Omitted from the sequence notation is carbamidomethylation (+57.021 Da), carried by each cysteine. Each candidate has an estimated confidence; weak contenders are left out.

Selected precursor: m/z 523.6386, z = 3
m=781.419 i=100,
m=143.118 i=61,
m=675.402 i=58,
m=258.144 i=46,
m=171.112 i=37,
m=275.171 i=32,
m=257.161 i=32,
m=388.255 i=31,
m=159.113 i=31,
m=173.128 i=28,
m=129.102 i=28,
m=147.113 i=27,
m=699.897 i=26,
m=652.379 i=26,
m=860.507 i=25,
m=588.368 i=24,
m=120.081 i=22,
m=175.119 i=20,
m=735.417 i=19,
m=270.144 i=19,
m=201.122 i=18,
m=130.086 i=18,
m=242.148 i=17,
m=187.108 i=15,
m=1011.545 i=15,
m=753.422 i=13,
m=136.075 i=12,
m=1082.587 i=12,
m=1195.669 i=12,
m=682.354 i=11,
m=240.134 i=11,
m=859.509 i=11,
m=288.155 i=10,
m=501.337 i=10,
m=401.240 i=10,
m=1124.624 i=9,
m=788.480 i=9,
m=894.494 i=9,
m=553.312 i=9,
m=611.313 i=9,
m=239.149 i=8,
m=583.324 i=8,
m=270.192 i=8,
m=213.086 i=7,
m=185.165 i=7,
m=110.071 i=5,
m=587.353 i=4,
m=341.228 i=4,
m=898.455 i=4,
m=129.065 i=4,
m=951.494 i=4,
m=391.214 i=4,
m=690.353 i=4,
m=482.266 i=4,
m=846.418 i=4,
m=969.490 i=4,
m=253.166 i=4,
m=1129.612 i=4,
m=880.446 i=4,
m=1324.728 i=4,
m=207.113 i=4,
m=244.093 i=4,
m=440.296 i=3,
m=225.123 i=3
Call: VAIRPDEISSIIQK
Confidence: firm
Modified residues: none; Chemical formula: C69H121N19O22; Precursor error: +0.4 ppm; Explained intensity: 71%; Backbone bonds with an ion: 11 of 13; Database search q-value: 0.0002; Order not shown by the fragments: I3-R4, P5-D6
Peak identities: 147.11 (y(1)), 275.17 (y(2)), 388.26 (y(3)), 501.34 (y(4)), 588.37 (y(5)), 675.40 (y(6)), 788.48 (y(7)), 1129.61 (y(10)), 699.90 (y(12)^2+), 735.42 (y(13)^2+), 171.11 (b(2)), 440.30 (b(4)), 652.38 (b(6)), 781.42 (b(7)), 391.21 (b(7)^2+), 894.49 (b(8)), 129.10 (y(1)-H2O), 130.09 (y(1)-NH3), 257.16 (y(2)-H2O), 258.14 (y(2)-NH3), 482.27 (b(9)-H2O^2+), 143.12 (a(2)), 753.42 (a(7)), 173.13 (int(IS-CO)), 201.12 (int(IS)), 213.09 (int(PD)), 242.15 (int(IQ)), 270.14 (int(ISS-H2O)), 270.19 (int(IR)), 288.16 (int(ISS)), 341.23 (int(AIR)), 401.24 (int(ISSI))

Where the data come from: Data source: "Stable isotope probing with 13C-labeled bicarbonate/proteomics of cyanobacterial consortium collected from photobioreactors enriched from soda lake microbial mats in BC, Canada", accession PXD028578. Sample organism: Phormidium sp. OSCR. The sample: material: cell pellet; treatment: 13C-bicarbonate (2% 13C); setting: stirred photobioreactor, 16:8 h light:dark. Enzyme used for proteolysis: trypsin. Recorded with HCD fragmentation (instrument: Q Exactive).